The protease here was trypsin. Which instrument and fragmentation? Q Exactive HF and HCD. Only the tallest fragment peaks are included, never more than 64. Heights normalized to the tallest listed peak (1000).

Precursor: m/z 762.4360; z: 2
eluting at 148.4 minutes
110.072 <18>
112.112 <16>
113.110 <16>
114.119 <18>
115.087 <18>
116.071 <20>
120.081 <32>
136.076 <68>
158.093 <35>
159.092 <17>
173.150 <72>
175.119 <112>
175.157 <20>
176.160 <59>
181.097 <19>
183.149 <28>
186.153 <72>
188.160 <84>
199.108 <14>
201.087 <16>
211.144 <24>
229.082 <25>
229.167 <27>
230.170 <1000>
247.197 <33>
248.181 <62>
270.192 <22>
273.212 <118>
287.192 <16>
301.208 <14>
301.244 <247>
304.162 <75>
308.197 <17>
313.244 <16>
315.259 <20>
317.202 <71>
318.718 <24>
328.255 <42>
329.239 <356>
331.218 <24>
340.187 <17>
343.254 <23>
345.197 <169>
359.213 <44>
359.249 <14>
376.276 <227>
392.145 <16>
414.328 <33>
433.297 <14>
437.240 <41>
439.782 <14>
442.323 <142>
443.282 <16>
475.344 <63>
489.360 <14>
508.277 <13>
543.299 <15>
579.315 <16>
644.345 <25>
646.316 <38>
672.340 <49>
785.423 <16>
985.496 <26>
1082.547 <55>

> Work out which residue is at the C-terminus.
Arginine, i.e. R.

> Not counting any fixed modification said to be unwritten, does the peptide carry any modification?
Yes. Modification list: a TMT 6/10/11-plex tag on the N-terminus.

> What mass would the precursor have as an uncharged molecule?
That works out to 1522.857 Da: (m/z − 1.00728) × 2.

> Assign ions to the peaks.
[(175.119, "y1 +R"), (304.162, "y2 +E"), (646.316, "y6"), (985.496, "y9 +PLE"), (1082.547, "y10 +P"), (329.239, "b1 +[TMT6plex]-V"), (442.323, "b2 +L"), (158.093, "y1-17"), (301.244, "a1"), (414.328, "a2"), (308.197, "LPP internal"), (340.187, "PLE internal"), (437.240, "PPLE internal"), (508.277, "PPLEA internal"), (579.315, "PPLEAA internal"), (230.170, "whole tag")]

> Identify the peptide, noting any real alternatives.
[TMT6plex]-VLPPLEAAAEER
Confidence in the match: firm
Alternative assignments: none in contention

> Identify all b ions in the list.
b1 and b2.

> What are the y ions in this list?
y1, y2, y6, y9 and y10.

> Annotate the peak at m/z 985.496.
The identity of the m/z 985.496 peak is y9: the last 9 residues (PLEAAAEER), charge 1+.